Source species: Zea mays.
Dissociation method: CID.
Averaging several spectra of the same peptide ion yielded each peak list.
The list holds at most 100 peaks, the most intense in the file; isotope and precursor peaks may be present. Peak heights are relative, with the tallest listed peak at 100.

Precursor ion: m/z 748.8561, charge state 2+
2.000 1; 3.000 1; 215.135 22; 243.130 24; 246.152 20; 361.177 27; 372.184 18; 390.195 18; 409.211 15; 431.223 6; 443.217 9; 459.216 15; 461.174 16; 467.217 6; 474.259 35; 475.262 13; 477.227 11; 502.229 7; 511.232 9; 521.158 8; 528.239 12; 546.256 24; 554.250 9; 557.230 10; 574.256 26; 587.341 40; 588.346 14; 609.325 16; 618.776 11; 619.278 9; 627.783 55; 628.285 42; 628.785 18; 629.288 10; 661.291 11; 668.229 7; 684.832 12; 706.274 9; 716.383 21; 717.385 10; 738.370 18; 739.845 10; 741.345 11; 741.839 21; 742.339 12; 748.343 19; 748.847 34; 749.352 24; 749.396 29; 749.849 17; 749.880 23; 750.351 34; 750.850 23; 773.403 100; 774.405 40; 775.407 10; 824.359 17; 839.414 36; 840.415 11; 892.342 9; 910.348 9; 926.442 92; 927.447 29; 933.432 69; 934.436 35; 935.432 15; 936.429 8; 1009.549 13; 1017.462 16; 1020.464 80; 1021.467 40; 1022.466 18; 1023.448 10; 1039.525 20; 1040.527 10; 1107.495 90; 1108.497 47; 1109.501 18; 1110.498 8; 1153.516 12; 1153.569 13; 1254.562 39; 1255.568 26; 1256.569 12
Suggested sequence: EIFSSC[Carbamidomethyl]GEIIDAR
Confidence: almost certain
Modified residues: carbamidomethylation on C6
Monoisotopic mass: 1495.6977 Da
Intensity explained: 65%
Order not fixed by the main ion series: E1-I2, A12-R13
Fragment matches: a2 215.135, b2 243.130, y2 246.152, y3 361.177, b3-H2O 372.184, b3 390.195, b4-H2O 459.216, y8²⁺ 467.217, y4 474.259, y4 M+1 475.262, b4 477.227, y10²⁺ 554.250, y5 587.341, y5 M+1 588.346, y11-H2O²⁺ 618.776, y11-H2O²⁺ M+1 619.278, y11²⁺ 627.783, y11²⁺ M+1 628.285, y11²⁺ M+2 628.785, y11²⁺ M+3 629.288, b6-H2O 706.274, y6 716.383, y6 M+1 717.385, precursor-H2O²⁺ 739.845, precursor²⁺ 748.847, precursor²⁺ M+1 749.352, precursor²⁺ M+2 749.849, y7 773.403, y7 M+1 774.405, y7 M+2 775.407, b8-H2O 892.342, b8 910.348, y8 933.432, y8 M+1 934.436, y8 M+2 935.432, y8 M+3 936.429, y9 1020.464, y9 M+1 1021.467, y9 M+2 1022.466, y10 1107.495, y10 M+1 1108.497, y10 M+2 1109.501, y10 M+3 1110.498, y11 1254.562, y11 M+1 1255.568, y11 M+2 1256.569